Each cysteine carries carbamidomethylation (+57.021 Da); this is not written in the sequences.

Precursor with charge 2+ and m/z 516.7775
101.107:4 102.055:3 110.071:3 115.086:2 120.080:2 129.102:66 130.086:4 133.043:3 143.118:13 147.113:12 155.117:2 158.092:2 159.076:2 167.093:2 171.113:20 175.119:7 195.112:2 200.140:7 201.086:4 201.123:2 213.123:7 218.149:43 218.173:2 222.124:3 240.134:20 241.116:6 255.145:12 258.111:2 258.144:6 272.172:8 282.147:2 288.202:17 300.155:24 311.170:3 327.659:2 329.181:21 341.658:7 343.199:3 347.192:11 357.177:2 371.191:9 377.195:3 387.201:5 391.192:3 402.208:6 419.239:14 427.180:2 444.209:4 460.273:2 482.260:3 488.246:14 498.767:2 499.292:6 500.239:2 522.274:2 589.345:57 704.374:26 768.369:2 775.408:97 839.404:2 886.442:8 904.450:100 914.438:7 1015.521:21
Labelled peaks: 101.107 = a1 | 102.055 = immonium E | 120.080 = immonium F | 143.118 = int(AV-CO) | 158.092 = y1-NH3 | 171.113 = int(AV) | 175.119 = y1 | 201.086 = int(EA) | 240.134 = b2-H2O | 241.116 = b2-NH3 | 255.145 = y2-NH3 | 258.144 = b2 | 272.172 = y2 | 311.170 = b3-H2O | 329.181 = b3 | 357.177 = int(ADAV) | 419.239 = y3 | 427.180 = b4-NH3 | 444.209 = b4 | 589.345 = y5 | 704.374 = y6 | 775.408 = y7 | 886.442 = y8-H2O | 904.450 = y8
Top candidate: KEADAVFPR [almost certain, 99%]
Modified residues: none; Monoisotopic mass: 1031.5400 Da; Precursor error: +0.4 ppm; Matched intensity: 58%; Neutral mass: 1031.540 Da

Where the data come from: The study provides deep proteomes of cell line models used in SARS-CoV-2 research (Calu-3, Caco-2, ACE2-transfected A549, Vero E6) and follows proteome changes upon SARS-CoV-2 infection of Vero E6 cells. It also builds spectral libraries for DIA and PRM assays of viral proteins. Experimental condition: material: cells. The digesting enzyme was trypsin. Recorded on Orbitrap Fusion Lumos.